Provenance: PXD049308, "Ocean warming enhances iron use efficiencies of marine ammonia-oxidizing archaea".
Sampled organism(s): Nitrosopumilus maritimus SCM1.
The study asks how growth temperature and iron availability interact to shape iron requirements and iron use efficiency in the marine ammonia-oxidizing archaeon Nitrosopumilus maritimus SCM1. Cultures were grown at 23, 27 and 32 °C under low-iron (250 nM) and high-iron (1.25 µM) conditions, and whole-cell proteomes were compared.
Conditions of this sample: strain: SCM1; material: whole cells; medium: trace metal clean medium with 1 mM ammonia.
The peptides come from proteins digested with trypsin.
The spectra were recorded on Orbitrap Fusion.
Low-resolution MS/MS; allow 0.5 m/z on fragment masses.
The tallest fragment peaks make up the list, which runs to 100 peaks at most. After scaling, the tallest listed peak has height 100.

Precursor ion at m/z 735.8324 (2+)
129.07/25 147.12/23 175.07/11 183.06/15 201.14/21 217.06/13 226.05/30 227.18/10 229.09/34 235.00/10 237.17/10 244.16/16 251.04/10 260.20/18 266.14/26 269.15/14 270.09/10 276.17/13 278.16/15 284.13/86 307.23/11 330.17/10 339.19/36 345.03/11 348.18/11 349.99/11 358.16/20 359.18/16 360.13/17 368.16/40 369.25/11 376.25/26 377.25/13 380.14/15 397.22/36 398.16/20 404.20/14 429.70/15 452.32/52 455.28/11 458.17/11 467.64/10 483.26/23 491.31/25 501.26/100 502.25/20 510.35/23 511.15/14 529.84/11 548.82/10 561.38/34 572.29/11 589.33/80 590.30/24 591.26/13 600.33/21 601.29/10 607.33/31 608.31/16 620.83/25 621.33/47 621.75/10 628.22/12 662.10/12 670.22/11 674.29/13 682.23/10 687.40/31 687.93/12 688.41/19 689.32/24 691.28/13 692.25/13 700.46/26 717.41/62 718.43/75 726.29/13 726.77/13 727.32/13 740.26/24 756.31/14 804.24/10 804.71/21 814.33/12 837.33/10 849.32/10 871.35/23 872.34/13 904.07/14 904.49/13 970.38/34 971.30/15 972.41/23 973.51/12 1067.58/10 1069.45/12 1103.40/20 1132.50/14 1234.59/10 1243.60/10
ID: MVHMEQDVPPC[Carbamidomethyl]K - 98%
Modified residues: carbamidomethylation on C11
Formula: C61H99N17O19S3
Error: +2.5 ppm
Bonds covered: 10 of 11
Protein: DUF192 domain-containing protein (Nmar_1050, A9A3L4)
Protein positions: 108-119
Species: Nitrosopumilus maritimus
Residues whose order the peaks leave open: M1-V2
Marked peaks:
* 147.12 = y1 +K
* 307.23 = y2 +C[Carbamidomethyl]
* 404.20 = y3 +P
* 501.26 = y4 +P
* 600.33 = y5 +V
* 972.41 = y8 +EQD
* 1103.40 = y9 +M
* 620.83 = y10^2 +H
* 368.16 = b3 +MVH
* 628.22 = b5 +ME
* 756.31 = b6 +Q
* 871.35 = b7 +D
* 970.38 = b8 +V
* 1067.58 = b9 +P
* 129.07 = y1-18
* 483.26 = y4-18
* 726.77 = precursor-18^2
* 369.25 = b3 13C
* 502.25 = y4 13C
* 601.29 = y5 13C
* 872.34 = b7 13C
* 971.30 = b8 13C
* 973.51 = y8 13C